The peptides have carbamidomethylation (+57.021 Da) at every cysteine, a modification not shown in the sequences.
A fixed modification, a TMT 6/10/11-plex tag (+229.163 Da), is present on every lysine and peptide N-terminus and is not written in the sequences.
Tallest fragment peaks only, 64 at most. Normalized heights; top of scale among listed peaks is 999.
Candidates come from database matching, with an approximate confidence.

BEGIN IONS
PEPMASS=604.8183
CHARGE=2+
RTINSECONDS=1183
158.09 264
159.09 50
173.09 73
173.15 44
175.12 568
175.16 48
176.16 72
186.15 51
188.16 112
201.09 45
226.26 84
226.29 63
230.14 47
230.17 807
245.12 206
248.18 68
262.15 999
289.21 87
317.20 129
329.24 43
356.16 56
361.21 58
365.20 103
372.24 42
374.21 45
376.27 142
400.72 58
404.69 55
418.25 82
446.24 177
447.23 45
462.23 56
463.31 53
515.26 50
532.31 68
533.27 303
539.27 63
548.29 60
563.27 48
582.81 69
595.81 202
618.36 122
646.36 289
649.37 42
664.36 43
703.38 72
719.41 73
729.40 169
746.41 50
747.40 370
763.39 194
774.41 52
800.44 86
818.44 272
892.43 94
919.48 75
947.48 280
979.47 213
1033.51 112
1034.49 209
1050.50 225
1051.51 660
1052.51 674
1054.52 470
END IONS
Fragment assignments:
158.09	y1-NH3
173.09	internal TA
175.12	y1
201.09	internal AE
230.17	tag ion
245.12	y2-NH3
262.15	y2
289.21	a1
317.20	b1
418.25	a2
446.24	b2
462.23	y4
515.26	b3-H2O
533.27	b3
563.27	y5
595.81	precursor-H2O++
618.36	a4
646.36	b4
729.40	b5-H2O
747.40	b5
763.39	y7
800.44	b6-H2O
818.44	b6
892.43	y8
919.48	a7
947.48	b7
Matches: {"SESLTAESR": 0.99}
Modifications: only the fixed ones; Molecular formula: C46[13C]4H86N13[15N]O20; Share of listed intensity explained: 57%; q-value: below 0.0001; From protein: Probable E3 ubiquitin-protein ligase HERC1 (HERC1, Q15751); Residues: 1489-1497; Measured neutral mass: 1207.622 Da

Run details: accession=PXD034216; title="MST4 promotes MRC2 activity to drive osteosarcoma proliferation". The sample derives from Homo sapiens. Peptides were generated by digestion with trypsin. Recorded with HCD fragmentation (instrument: Orbitrap Fusion).